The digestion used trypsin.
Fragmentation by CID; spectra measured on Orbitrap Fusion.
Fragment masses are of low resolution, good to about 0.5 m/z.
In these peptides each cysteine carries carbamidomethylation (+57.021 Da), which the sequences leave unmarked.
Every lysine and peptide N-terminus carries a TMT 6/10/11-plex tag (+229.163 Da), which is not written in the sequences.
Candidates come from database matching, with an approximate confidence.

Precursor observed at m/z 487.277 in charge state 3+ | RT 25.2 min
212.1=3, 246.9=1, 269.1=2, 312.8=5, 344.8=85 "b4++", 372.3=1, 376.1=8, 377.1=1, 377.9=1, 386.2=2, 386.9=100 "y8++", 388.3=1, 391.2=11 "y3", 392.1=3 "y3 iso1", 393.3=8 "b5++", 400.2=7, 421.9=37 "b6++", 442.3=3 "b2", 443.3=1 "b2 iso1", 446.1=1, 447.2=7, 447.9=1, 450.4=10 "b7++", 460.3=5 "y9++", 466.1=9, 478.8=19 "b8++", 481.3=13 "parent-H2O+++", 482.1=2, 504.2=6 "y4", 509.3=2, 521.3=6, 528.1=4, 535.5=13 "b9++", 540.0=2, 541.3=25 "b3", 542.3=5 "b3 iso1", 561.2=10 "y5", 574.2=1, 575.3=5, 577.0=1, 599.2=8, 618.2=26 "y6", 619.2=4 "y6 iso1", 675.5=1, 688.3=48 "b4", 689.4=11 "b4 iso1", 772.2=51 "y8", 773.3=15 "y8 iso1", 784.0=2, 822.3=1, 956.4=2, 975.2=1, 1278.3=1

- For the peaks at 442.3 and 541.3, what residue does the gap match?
  The gap comes to 99.0. The residue that fits is valine (V), residue mass 99.1.

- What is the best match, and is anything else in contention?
    IVVM(ox)PGGGITDR (very strong)

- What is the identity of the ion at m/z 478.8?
  m/z 478.8 is labelled b8++, which refers to the first 8 residues (IVVMPGGG), charge 2+.

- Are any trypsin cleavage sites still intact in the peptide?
  Zero.

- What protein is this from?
  Copper homeostasis protein cutC homolog (CUTC, Q9NTM9), residues 196 to 207.

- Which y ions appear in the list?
  y3, y4, y5, y6, y8 and y9.